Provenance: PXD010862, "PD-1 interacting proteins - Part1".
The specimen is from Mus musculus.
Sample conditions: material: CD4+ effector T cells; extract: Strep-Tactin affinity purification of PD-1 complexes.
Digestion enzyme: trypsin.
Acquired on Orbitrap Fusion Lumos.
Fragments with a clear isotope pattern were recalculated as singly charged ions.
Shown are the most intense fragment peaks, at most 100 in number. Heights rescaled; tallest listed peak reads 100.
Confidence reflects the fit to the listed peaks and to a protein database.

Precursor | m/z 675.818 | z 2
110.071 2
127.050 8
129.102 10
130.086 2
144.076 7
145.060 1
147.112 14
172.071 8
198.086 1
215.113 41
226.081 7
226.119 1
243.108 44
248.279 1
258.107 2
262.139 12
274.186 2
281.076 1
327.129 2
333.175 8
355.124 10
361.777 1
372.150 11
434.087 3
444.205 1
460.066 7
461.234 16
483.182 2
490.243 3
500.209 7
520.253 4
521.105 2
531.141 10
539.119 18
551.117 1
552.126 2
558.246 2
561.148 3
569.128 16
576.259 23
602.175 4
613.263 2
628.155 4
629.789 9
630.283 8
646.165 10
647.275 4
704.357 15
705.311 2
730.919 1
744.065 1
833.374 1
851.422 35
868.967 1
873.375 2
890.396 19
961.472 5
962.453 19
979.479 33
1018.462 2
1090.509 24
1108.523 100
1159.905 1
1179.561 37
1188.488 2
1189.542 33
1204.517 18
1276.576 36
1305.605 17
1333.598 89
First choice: (cam)-NAEQFKDQADK (favoured)
Assignments: 147.112 = y1 | 262.139 = y2 | 333.175 = y3 | 461.234 = y4 | 576.259 = y5 | 704.357 = y6 | 851.422 = y7 | 979.479 = y8 | 490.243 = y8^2+ | 1108.523 = y9 | 1179.561 = y10 | 172.071 = b1 | 243.108 = b2 | 372.150 = b3 | 500.209 = b4 | 647.275 = b5 | 890.396 = b7 | 1018.462 = b8 | 1204.517 = b10 | 129.102 = y1-18 | 130.086 = y1-17 | 444.205 = y4-17 | 558.246 = y5-18 | 961.472 = y8-18 | 962.453 = y8-17 | 1090.509 = y9-18 | 226.081 = b2-17 | 355.124 = b3-17 | 483.182 = b4-17 | 873.375 = b7-17 | 144.076 = a1 | 215.113 = a2 | 258.107 = int. EQ